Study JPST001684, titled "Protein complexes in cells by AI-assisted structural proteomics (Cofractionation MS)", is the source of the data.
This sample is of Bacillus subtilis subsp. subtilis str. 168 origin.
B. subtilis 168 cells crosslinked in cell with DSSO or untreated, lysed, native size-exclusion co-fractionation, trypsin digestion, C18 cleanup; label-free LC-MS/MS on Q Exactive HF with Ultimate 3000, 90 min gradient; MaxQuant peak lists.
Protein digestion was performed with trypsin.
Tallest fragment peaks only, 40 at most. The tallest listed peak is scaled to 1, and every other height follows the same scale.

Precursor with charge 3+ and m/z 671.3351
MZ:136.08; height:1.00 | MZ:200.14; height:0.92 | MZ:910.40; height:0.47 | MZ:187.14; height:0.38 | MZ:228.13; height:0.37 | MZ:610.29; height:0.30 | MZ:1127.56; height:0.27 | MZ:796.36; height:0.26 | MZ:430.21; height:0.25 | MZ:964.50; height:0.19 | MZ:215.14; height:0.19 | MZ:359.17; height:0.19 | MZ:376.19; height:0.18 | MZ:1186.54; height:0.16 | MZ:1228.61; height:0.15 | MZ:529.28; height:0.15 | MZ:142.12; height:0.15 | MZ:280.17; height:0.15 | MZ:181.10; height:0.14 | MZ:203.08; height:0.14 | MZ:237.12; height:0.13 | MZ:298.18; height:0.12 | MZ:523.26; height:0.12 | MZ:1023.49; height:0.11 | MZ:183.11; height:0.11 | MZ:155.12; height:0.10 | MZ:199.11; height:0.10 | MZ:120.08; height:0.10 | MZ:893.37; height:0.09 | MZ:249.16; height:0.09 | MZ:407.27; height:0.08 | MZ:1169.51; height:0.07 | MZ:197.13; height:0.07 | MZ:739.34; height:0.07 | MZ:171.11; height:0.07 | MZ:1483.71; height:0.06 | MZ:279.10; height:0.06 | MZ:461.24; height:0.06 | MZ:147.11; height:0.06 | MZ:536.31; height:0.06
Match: NIMAVPTVYLNGESFGSGR
Chance of being right: 99%
Formula: C88H138N24O28S
Precursor error: +0.1 ppm
Share of listed intensity explained: 73%
Backbone bonds with an ion: 12 of 18
Protein: NADH dehydrogenase (ahpF, P42974)
Protein's organism: Bacillus subtilis
Observed mass: 2010.983 Da
Stretches of unproven order: N1-I2, P6-V8, G16-R19
Fragment ions: 376.19 y(4)+; 523.26 y(5)+; 610.29 y(6)+; 739.34 y(7)+; 796.36 y(8)+; 910.40 y(9)+; 1023.49 y(10)+; 1186.54 y(11)+; 1483.71 y(14)+; 228.13 b(2)+; 359.17 b(3)+; 430.21 b(4)+; 529.28 b(5)+; 893.37 y(9)-NH3+; 200.14 a(2)+; 171.11 int(AV); 181.10 int(PT-H2O); 197.13 int(VP); 199.11 int(PT); 203.08 int(MA); 280.17 int(VPT-H2O); 298.18 int(VPT); 461.24 int(PTVY); 120.08 F immonium; 136.08 Y immonium